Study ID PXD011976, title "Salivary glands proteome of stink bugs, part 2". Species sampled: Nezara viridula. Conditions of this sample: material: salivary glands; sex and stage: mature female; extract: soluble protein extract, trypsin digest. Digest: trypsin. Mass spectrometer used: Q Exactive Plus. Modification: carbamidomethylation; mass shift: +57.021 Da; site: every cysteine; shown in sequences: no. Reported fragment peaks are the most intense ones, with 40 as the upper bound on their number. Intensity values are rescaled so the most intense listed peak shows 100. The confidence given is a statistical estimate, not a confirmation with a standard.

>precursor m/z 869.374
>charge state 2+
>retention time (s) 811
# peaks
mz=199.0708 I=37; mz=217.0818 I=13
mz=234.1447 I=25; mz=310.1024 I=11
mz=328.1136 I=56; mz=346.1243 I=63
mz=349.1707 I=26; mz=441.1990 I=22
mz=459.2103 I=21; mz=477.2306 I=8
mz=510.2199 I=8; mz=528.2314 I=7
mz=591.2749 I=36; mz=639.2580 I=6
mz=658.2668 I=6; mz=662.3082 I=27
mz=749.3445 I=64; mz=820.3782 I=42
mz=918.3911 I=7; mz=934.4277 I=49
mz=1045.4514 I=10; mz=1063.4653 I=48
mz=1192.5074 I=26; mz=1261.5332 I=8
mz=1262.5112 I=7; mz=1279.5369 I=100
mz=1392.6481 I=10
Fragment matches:
* 234.1447 = y2
* 349.1707 = y3
* 477.2306 = y4
* 591.2749 = y5
* 662.3082 = y6
* 749.3445 = y7
* 820.3782 = y8
* 934.4277 = y9
* 1063.4653 = y10
* 1192.5074 = y11
* 1279.5369 = y12
* 217.0818 = b2
* 346.1243 = b3
* 459.2103 = b4
* 1261.5332 = b12
* 1045.4514 = y10-H2O
* 1262.5112 = y12-NH3
* 199.0708 = b2-H2O
* 328.1136 = b3-H2O
* 441.1990 = b4-H2O
* 528.2314 = b5-H2O
Likeliest peptide: ESELSEENASANQDSK [99%]
Mods: none
Elemental formula: C67H108N20O34
Bond coverage: 13 of 15
Species: Nezara viridula
Precursor neutral mass: 1736.733 Da
Residues whose order the peaks leave open: E1-S2, S15-K16